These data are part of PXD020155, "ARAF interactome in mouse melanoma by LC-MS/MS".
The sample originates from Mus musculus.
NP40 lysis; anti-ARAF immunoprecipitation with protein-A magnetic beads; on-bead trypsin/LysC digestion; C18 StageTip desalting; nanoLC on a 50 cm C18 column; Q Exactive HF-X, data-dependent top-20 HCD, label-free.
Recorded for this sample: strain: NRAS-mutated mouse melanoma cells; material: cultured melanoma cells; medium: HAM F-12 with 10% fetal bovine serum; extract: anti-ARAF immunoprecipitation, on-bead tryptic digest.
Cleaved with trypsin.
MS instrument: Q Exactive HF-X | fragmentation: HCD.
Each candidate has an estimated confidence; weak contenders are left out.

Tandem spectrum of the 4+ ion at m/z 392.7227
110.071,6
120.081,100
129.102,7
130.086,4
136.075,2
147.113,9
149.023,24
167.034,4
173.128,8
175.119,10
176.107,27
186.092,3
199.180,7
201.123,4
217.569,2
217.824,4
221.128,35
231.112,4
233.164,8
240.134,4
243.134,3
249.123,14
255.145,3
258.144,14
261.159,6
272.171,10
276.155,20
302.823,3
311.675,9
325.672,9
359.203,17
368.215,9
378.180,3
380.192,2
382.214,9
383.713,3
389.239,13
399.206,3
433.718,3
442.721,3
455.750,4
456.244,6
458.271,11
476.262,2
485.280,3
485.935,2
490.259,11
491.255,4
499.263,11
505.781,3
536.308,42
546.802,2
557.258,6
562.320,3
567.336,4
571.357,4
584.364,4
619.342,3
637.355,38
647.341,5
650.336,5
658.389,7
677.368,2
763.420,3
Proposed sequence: IGERGIHFSIVSPR (confidence 95%)
Modified residues: none
Elemental formula: C70H114N22O19
Theoretical neutral mass: 1566.8631 Da
Error: -0.9 ppm
Protein match: Mediator of RNA polymerase II transcription subunit 25 (Med25, Q8VCB2)
Residues: 173-186
Species: Mus musculus
Neutral mass: 1566.862 Da
Stretches of unproven order: I1-H7
Labelled peaks: 110.071 (imm H), 120.081 (imm F), 175.119 (y_1), 221.128 (y_4-17^2), 255.145 (b_7^3), 272.171 (y_2), 359.203 (y_3), 382.214 (b_7^2), 455.750 (b_8^2), 458.271 (y_4), 490.259 (b_9-18^2), 499.263 (b_9^2), 546.802 (b_10-18^2), 571.357 (y_5), 658.389 (y_6), 763.420 (b_7)